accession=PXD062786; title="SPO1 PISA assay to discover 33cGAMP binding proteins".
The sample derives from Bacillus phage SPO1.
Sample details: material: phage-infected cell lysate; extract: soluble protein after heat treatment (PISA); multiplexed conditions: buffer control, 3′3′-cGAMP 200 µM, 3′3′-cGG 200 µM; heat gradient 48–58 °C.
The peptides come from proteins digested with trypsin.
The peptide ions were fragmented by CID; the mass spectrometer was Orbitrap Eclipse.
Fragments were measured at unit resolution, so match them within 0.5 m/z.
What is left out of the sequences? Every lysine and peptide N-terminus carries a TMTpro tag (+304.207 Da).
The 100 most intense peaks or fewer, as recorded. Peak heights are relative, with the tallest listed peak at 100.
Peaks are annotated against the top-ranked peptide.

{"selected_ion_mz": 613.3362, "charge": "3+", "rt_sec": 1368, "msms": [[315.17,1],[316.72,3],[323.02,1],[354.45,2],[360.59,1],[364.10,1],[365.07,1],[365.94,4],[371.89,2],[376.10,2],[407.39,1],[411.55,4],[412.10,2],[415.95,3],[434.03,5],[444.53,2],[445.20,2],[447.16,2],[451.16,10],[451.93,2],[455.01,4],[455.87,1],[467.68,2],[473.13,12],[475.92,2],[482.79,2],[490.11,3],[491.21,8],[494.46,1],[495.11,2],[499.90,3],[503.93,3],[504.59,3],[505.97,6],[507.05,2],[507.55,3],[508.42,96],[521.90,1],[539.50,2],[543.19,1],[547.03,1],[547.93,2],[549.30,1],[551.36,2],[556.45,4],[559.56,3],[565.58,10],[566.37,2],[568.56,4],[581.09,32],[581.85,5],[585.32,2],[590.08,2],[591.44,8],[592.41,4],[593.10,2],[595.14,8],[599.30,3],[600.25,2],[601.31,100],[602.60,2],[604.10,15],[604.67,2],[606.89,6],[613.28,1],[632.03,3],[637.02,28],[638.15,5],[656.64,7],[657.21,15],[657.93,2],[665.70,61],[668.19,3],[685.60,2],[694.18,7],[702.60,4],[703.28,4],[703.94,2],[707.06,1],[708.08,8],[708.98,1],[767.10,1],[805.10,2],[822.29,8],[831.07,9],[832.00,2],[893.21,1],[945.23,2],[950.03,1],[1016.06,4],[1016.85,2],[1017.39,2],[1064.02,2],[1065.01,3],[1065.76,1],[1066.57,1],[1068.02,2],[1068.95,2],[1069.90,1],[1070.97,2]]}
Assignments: 376.10 b1; 447.16 y6++; 451.16 y1; 473.13 b7++; 491.21 y2-NH3; 508.42 b8++; 565.58 b9++; 601.31 b10++; 604.10 a3 or y10++; 632.03 b3; 637.02 y3; 638.15 y3 13C; 657.21 b11-H2O++ or b11-NH3++; 665.70 b11++; 703.28 b4; 708.08 y4; 708.98 y4 13C; 822.29 y5; 831.07 b5; 832.00 b5 13C
Peptide call: AQQAQGGANAEGK (confidence 0.99)
Modifications: only the fixed ones; Precursor error: -3.9 ppm; Intensity explained: 63%; Backbone bonds with an ion: 10 of 12; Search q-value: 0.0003; Measured neutral mass: 1836.987 Da; Residues whose order the peaks leave open: none